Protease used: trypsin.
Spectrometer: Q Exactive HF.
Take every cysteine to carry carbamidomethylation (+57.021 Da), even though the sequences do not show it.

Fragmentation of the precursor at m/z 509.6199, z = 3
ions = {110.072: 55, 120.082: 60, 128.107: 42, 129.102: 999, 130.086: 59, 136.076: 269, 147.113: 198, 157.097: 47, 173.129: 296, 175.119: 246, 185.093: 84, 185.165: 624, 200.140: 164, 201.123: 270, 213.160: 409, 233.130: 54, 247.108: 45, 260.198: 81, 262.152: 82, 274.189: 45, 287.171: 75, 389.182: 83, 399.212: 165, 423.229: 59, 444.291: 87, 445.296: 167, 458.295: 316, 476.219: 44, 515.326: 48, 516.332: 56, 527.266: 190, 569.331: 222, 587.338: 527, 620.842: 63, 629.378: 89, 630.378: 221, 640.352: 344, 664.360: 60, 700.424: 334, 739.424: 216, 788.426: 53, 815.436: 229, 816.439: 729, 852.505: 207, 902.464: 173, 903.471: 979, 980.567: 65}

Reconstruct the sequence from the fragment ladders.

Charge 3+ and m/z 509.6199 put the neutral mass of the precursor at 1525.838 Da.

y series, C-terminal end first, starting from the mass of water plus a proton (19.018):
y1 175.119: +156.101 = R
y2 262.152: +87.033 = S
y3 399.212: +137.060 = H
y4 527.266: +128.054 = Q
y5 640.352: +113.086 = L/I
y6 739.424: +99.072 = V
y7 852.505: +113.081 = L/I
y8 980.567: +128.062 = Q
Beyond the last y ion, up to the whole peptide (MH+): 546.28 = residues left unassigned

b series | from N-terminus | start H+ (1.007):
b2 200.140: +199.133 = a gap that may be A + K (this step gives no order)
b3 287.171: +87.031 = S
b(n) 788.426: +501.255 = residues left unassigned

Across the two ladders, b 287.171 to the complement of y 980.567: 260.11 = a gap that may be L/I + M(+15.99), or P + Y (this step gives no order)

Together the steps give <gap 199.133>S<gap 260.11>QLVLQHSR, with each open stretch written as its mass. L stands for leucine or isoleucine, which have the same mass.

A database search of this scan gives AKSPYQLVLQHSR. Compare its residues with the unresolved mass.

AK weighs 199.132, for the gap of 199.133.
PY weighs 260.116, for the gap of 260.11.
Whole peptide: calculated 1525.837 Da, measured 1525.838.

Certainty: very high, 99%
Annotated peaks: 110.072 immonium H; 136.076 immonium Y; 175.119 y1; 200.140 b2; 262.152 y2; 287.171 b3; 389.182 internal PYQ; 399.212 y3; 527.266 y4; 620.842 y10²⁺; 640.352 y5; 664.360 y11²⁺; 739.424 y6; 788.426 b7; 852.505 y7; 980.567 y8